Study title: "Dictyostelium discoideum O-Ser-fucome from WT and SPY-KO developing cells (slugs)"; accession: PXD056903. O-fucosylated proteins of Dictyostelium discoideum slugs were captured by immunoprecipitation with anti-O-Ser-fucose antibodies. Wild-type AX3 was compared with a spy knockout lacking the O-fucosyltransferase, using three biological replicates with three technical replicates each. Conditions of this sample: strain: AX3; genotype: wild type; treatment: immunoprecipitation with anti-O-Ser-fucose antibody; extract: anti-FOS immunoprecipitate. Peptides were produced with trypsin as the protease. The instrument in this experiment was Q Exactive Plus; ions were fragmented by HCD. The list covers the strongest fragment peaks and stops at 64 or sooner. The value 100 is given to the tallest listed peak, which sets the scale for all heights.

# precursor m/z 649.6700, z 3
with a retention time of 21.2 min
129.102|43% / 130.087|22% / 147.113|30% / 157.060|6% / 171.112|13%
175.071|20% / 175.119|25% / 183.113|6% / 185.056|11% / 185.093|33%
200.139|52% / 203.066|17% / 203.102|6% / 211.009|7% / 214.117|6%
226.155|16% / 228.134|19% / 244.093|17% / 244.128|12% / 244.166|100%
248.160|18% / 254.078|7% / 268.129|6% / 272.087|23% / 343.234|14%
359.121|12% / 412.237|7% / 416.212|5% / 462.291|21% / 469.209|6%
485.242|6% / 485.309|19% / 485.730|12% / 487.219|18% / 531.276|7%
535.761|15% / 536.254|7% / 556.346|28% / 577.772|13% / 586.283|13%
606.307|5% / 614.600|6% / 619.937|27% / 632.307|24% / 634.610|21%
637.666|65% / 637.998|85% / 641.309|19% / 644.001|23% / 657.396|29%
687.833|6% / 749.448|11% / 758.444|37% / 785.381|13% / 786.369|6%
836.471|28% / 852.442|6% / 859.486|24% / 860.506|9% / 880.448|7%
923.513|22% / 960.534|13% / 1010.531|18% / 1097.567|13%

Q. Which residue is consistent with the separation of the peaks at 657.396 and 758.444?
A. The peaks are 101.048 apart, matching threonine (T) with residue mass 101.048.

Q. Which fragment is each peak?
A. y1 +K 147.11 | y2 +P 244.17 | y3 +V 343.23 | y5 +AA 485.31 | y6 +A 556.35 | y7 +T 657.40 | y8 +T 758.44 | y9 +T 859.49 | y10 +T 960.53 | b2 +KD 244.13 | b7 785.38 | y1-H2O 129.10 | y1-NH3 130.09 | y2-H2O 226.16 | b4-NH3 469.21 | b9-H2O++ 485.24 | b9-NH3++ 485.73 | b10-H2O++ 535.76 | b10-NH3++ 536.25 | b11-H2O++ 586.28 | b13-NH3++ 687.83 | prec-NH3+++ 644.00 | internal AAA 214.12

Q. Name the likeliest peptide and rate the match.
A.
1) KDQNPTTTTTTTTAAAVPK (very high)
Apparently also in the isolation window: DSSSSSSSITITK (2+, m/z 650.32): b2 203.07 | y2 248.16 | y4 462.29 | y8 836.47 | y10 1010.53 | y11 1097.57